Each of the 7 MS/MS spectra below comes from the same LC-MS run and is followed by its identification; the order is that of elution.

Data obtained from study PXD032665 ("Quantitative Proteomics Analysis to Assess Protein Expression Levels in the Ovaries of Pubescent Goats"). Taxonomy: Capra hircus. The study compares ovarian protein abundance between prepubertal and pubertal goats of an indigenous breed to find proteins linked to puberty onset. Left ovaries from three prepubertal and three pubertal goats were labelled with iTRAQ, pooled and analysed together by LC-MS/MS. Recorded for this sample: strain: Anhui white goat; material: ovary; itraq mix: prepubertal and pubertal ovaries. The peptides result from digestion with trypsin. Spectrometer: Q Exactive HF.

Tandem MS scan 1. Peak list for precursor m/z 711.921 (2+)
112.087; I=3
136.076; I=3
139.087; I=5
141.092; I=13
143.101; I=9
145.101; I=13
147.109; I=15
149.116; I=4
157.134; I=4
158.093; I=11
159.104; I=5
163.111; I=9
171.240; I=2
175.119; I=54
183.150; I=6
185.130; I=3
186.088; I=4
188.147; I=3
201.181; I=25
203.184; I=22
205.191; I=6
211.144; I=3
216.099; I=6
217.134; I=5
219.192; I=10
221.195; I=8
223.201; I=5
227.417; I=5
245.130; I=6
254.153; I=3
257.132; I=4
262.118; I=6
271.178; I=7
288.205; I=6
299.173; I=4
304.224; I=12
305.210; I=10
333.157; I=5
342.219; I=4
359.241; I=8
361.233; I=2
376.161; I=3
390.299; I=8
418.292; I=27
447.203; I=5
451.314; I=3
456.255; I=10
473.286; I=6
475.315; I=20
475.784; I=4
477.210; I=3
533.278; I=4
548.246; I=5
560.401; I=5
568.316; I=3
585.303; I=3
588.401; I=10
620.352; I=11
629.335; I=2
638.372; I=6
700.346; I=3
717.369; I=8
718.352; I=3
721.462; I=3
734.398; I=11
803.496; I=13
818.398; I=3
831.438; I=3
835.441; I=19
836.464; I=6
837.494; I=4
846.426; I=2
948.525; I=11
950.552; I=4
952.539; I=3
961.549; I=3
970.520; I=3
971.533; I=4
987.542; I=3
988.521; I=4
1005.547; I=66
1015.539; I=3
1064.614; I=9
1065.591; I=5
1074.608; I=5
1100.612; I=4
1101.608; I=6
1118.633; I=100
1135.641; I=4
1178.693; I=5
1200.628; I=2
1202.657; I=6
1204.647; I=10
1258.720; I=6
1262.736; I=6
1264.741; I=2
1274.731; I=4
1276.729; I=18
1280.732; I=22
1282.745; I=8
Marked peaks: 112.087 is Imm-R-NH3; 157.134 is AI-CO internal; 158.093 is y1-NH3; 175.119 is y1; 185.130 is AI internal; 186.088 is NA internal; 216.099 is TN internal; 262.118 is NF internal; 271.178 is y2-NH3; 288.205 is y2; 299.173 is NAI internal; 333.157 is FNA internal; 342.219 is y3-NH3; 359.241 is y3; 376.161 is NFN internal; 390.299 is a1; 418.292 is b1; 456.255 is y4-NH3; 473.286 is y4; 475.315 is b2; 477.210 is TNFN internal; 560.401 is a3; 588.401 is b3; 620.352 is y5; 717.369 is y6-NH3; 734.398 is y6; 803.496 is b5; 835.441 is y7; 948.525 is y8; 950.552 is b6; 987.542 is y9-H2O; 988.521 is y9-NH3; 1005.547 is y9; 1064.614 is b7; 1118.633 is b8-NH3; 1135.641 is b8
Potential peptides:
1. [+304.2054]-LGLTNFNAIR - 99%
Modified residues: an iTRAQ 8-plex tag on the N-terminus
Molecular formula: C57[13C]7H107N18[15N]O17
Intensity explained: 54%
Bonds covered: 9 of 9
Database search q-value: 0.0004

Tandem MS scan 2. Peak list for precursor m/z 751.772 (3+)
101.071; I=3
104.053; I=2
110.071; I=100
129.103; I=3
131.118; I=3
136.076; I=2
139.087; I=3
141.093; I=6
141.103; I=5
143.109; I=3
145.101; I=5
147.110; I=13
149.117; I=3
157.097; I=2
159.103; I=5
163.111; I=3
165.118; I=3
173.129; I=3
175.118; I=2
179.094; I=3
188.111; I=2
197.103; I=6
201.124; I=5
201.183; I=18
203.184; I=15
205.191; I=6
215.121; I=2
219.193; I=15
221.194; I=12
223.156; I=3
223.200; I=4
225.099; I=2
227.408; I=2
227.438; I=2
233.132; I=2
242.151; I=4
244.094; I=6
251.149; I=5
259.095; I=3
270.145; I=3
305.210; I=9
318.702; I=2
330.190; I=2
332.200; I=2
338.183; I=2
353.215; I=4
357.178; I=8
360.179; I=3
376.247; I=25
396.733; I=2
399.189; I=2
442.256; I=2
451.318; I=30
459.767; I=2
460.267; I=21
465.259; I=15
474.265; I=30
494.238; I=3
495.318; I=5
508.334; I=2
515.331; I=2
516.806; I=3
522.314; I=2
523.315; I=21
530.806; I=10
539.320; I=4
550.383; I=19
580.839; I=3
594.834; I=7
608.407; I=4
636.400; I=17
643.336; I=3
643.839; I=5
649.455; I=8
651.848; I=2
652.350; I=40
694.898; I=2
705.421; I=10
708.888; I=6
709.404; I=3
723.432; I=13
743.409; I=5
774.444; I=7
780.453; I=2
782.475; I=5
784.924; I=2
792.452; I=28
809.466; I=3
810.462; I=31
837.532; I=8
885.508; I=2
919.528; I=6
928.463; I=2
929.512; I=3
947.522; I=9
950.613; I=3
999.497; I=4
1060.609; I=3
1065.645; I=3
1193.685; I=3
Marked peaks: 101.071 is Imm-Q; 110.071 is Imm-H; 173.129 is LS-CO internal; 197.103 is SH-CO internal; 201.124 is LS internal; 223.156 is HL-CO internal; 225.099 is SH internal; 242.151 is LQ internal; 244.094 is QD internal; 251.149 is HL internal; 305.210 is cleaved tag; 338.183 is SHL internal; 357.178 is LQD internal; 376.247 is b1; 451.318 is y1; 465.259 is b6-H2O^2+; 474.265 is b6^2+; 495.318 is a2; 523.315 is b2; 530.806 is b7^2+; 550.383 is y2; 594.834 is b8^2+; 608.407 is a3; 636.400 is b3; 643.336 is b9-H2O^2+; 643.839 is b9-NH3^2+; 649.455 is y3; 652.350 is b9^2+; 705.421 is b4-H2O; 708.888 is b10^2+; 723.432 is b4; 743.409 is b11-H2O^2+; 792.452 is b5-H2O; 809.466 is y12^2+; 810.462 is b5; 837.532 is y5; 919.528 is a6; 929.512 is b6-H2O; 947.522 is b6; 950.613 is y6; 1060.609 is b7; 1065.645 is y7; 1193.685 is y8
Potential peptides:
1. [+304.2054]-AFLSSHLQDLSTVVK[+304.2054] - 99%
Modified residues: an iTRAQ 8-plex tag on the N-terminus and an iTRAQ 8-plex tag on K15
Molecular formula: C88[13C]14H169N25[15N]2O29
Intensity explained: 68%
Bonds covered: 13 of 14
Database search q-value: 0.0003

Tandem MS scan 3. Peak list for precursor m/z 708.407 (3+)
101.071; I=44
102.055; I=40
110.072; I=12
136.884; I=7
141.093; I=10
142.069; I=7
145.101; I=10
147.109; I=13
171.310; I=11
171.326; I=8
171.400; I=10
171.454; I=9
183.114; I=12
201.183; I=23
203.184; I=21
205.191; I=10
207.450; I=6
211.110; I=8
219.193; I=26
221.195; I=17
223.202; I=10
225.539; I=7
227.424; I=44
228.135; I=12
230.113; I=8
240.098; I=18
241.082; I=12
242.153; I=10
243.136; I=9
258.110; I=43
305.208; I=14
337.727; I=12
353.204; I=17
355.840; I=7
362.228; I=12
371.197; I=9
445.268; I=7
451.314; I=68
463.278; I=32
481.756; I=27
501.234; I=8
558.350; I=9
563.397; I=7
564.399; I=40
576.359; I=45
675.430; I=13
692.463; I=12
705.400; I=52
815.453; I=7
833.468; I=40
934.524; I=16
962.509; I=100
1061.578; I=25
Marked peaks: 101.071 is Imm-Q; 102.055 is Imm-E; 228.135 is VQ internal; 305.208 is cleaved tag; 362.228 is b1; 445.268 is b2-H2O; 451.314 is y1; 463.278 is b2; 558.350 is b3-H2O; 564.399 is y2; 576.359 is b3; 675.430 is y3-NH3; 692.463 is y3; 705.400 is b4; 815.453 is b5-H2O; 833.468 is b5; 962.509 is b6; 1061.578 is b7
Potential peptides:
1. [+304.2054]-GTLEQEVQELQLK[+304.2054] - 99%
Modified residues: an iTRAQ 8-plex tag on the N-terminus and an iTRAQ 8-plex tag on K13
Molecular formula: C79[13C]14H159N23[15N]2O30
Intensity explained: 54%
Bonds covered: 10 of 12
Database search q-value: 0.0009

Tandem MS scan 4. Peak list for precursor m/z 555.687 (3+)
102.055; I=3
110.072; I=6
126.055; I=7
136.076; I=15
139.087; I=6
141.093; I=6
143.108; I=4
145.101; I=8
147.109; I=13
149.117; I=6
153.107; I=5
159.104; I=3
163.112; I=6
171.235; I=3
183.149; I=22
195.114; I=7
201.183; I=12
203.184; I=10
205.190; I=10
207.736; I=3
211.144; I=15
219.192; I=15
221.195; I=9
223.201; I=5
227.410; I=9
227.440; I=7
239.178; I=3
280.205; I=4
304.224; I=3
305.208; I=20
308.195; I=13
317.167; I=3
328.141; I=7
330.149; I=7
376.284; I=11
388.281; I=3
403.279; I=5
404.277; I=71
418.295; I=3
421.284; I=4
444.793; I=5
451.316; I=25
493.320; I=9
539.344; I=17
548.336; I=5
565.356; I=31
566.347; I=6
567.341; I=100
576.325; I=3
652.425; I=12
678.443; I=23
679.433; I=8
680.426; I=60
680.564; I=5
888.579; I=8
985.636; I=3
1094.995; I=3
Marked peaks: 136.076 is Imm-Y; 183.149 is IP-CO internal; 195.114 is PP internal; 211.144 is IP internal; 308.195 is IPP internal; 376.284 is a1; 404.277 is b1; 444.793 is y5^2+; 451.316 is y1; 493.320 is y6^2+; 539.344 is a2; 548.336 is y2-NH3; 565.356 is y2; 567.341 is b2; 652.425 is a3; 678.443 is y3; 680.426 is b3; 888.579 is y5; 985.636 is y6
Potential peptides:
1. [+304.2054]-VYIPPIINK[+304.2054] - 99%
Modified residues: an iTRAQ 8-plex tag on the N-terminus and an iTRAQ 8-plex tag on K9
Molecular formula: C66[13C]14H133N17[15N]2O18
Intensity explained: 65%
Bonds covered: 7 of 8
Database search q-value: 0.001

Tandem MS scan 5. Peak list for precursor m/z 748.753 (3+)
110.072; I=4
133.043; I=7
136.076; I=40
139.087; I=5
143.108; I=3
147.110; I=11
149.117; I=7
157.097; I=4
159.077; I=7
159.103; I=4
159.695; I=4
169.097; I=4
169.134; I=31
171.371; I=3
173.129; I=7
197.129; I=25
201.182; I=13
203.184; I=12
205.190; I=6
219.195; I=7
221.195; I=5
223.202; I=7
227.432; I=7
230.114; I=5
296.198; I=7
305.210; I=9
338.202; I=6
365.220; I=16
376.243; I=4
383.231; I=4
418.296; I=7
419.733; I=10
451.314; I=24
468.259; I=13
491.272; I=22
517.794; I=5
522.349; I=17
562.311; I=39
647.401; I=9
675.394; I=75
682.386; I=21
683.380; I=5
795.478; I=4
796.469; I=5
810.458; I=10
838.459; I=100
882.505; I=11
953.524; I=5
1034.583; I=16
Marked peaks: 133.043 is Imm-C(cam); 136.076 is Imm-Y; 159.077 is SA internal; 169.134 is PV-CO internal; 197.129 is PV internal; 230.114 is SAA internal; 296.198 is PVV internal; 305.210 is cleaved tag; 376.243 is b1; 451.314 is y1; 468.259 is y6-H2O^2+; 491.272 is b2; 522.349 is y2; 562.311 is b3; 647.401 is a4; 675.394 is b4; 682.386 is y3; 795.478 is y4; 810.458 is a5; 838.459 is b5; 882.505 is y5; 953.524 is y6; 1034.583 is b7
Potential peptides:
1. [+304.2054]-ADALYPVVSAASIC[+57.0215]AK[+304.2054] - 99%
Modified residues: an iTRAQ 8-plex tag on the N-terminus, carbamidomethylation on C14 and an iTRAQ 8-plex tag on K16
Molecular formula: C86[13C]14H166N24[15N]2O29S
Intensity explained: 75%
Bonds covered: 12 of 15
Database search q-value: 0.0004

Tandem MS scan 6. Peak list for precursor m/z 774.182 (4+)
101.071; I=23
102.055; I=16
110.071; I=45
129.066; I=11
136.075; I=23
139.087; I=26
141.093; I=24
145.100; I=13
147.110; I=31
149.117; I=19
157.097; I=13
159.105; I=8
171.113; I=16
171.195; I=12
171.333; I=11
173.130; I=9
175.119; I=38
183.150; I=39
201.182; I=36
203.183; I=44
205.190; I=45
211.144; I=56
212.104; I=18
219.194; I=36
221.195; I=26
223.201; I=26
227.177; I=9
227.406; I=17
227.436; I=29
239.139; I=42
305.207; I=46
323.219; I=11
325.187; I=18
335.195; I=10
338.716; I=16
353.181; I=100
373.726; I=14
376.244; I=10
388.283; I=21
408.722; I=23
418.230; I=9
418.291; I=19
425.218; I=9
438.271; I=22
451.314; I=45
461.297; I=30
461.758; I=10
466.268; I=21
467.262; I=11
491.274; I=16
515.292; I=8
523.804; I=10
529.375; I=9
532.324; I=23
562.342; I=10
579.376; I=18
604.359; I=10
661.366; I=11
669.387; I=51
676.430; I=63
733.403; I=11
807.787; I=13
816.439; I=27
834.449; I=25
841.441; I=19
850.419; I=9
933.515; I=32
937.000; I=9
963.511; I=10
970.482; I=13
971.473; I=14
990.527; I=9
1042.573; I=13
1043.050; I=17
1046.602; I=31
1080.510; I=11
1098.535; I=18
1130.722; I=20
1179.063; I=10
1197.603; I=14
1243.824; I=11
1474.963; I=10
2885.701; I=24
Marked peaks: 101.071 is Imm-Q; 102.055 is Imm-E; 338.716 is y3^2+; 451.314 is y1; 491.274 is b2; 562.342 is y2-NH3; 579.376 is y2; 604.359 is b3; 661.366 is y9-H2O^2+; 676.430 is y3; 733.403 is b4; 816.439 is b5-H2O; 834.449 is b5; 933.515 is b6; 1046.602 is b7
Potential peptides:
1. [+304.2054]-GELETVLLGAEQPISQM[+15.9949]TSLPQK[+304.2054] - 90%
Modified residues: an iTRAQ 8-plex tag on the N-terminus, oxidation on M17 and an iTRAQ 8-plex tag on K23
Molecular formula: C121[13C]14H229N33[15N]2O44S
Intensity explained: 20%
Bonds covered: 9 of 22
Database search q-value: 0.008

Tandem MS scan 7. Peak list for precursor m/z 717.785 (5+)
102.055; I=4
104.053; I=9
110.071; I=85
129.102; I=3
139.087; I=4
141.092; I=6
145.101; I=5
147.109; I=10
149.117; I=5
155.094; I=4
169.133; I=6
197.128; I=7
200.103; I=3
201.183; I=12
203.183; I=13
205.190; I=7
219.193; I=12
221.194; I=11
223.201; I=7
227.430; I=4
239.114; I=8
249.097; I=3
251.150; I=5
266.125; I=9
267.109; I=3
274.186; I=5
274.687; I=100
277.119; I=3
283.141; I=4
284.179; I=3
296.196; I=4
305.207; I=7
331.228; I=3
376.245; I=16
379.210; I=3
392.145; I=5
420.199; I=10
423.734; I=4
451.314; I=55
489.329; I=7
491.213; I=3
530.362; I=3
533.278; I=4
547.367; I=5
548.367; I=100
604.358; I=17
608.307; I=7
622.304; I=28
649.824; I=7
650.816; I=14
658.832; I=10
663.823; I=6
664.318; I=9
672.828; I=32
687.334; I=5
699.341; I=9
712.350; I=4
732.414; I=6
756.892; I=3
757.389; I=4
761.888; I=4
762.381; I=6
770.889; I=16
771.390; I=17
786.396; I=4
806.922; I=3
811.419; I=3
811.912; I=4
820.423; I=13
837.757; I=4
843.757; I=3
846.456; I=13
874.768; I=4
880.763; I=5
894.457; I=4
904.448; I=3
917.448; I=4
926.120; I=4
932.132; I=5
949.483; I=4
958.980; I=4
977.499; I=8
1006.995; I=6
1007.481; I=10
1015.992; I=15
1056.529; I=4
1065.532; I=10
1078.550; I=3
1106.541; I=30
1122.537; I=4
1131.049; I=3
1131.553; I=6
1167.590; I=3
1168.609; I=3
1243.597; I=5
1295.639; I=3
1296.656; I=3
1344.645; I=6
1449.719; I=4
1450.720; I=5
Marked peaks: 102.055 is Imm-E; 104.053 is Imm-M; 110.071 is Imm-H; 169.133 is PV-CO internal; 197.128 is PV internal; 200.103 is QA internal; 239.114 is HT internal; 249.097 is EH-H2O internal; 251.150 is LH internal; 266.125 is HQ internal; 267.109 is EH internal; 274.687 is y2^2+; 277.119 is FE internal; 296.196 is PVV internal; 331.228 is y3^2+; 376.245 is b1; 379.210 is LHQ internal; 392.145 is FED internal; 451.314 is y1; 489.329 is b2; 491.213 is VFED internal; 530.362 is y2-H2O; 548.367 is y2; 604.358 is b3; 622.304 is b8^2+; 663.823 is b9-H2O^2+; 664.318 is b9-NH3^2+; 672.828 is b9^2+; 687.334 is PVVFED internal; 712.350 is b10-H2O^2+; 732.414 is b4; 761.888 is b11-H2O^2+; 762.381 is b11-NH3^2+; 770.889 is b11^2+; 771.390 is b11^2+ M+1; 811.419 is b12-H2O^2+; 811.912 is b12-NH3^2+; 820.423 is b12^2+; 837.757 is b19^3+; 846.456 is b5; 949.483 is b14-H2O^2+; 977.499 is b6; 1006.995 is b15-H2O^2+; 1007.481 is b15-NH3^2+; 1015.992 is b15^2+; 1056.529 is b16-H2O^2+; 1065.532 is b16^2+; 1078.550 is a7; 1106.541 is b7; 1122.537 is b17-NH3^2+; 1131.049 is b17^2+; 1131.553 is b17^2+ M+1; 1243.597 is b8; 1344.645 is b9
Potential peptides:
1. [+304.2054]-ALDQNMEHTPVVFEDVMLHQATLLPK[+304.2054] - 99%
Modified residues: an iTRAQ 8-plex tag on the N-terminus and an iTRAQ 8-plex tag on K26
Molecular formula: C146[13C]14H258N40[15N]2O46S2
Intensity explained: 74%
Bonds covered: 18 of 25
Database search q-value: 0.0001